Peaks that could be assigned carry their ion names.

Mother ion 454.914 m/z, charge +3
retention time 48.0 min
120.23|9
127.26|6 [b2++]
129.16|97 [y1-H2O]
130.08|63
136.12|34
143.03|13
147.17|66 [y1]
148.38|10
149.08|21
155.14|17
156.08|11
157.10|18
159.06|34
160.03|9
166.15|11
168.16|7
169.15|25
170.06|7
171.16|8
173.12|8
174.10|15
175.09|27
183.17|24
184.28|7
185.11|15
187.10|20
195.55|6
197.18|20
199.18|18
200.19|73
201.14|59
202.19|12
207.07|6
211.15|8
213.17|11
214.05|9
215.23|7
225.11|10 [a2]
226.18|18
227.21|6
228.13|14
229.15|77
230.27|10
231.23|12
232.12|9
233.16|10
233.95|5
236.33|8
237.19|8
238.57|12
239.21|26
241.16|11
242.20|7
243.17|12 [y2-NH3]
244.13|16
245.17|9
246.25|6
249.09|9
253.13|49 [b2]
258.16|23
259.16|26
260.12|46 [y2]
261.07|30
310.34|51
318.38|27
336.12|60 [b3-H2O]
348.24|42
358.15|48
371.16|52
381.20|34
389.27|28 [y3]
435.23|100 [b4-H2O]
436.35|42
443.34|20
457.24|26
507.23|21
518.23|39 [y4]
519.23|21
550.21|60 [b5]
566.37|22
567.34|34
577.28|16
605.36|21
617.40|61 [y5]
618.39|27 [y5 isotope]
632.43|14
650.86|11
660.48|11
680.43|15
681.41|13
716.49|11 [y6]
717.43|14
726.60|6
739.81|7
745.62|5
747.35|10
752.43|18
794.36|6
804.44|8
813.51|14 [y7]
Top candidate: DHTVPPVVEELK
Match probability: 0.99
Competing matches: nothing close
PTMs: none
Elemental formula: C61H99N15O20
Calculated mass: 1361.7191 Da
Bond coverage: 8 of 11
Observed mass: 1361.720 Da

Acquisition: The analysed material came from Mycolicibacterium smegmatis. Sample details: material: whole cells; medium: Middlebrook 7H9; time: mid-exponential phase (OD600 0.8); genotype: wild type. Digestion of the proteins employed trypsin. For these measurements the instrument was Orbitrap Fusion. Fragment masses are of low resolution, good to about 0.5 m/z.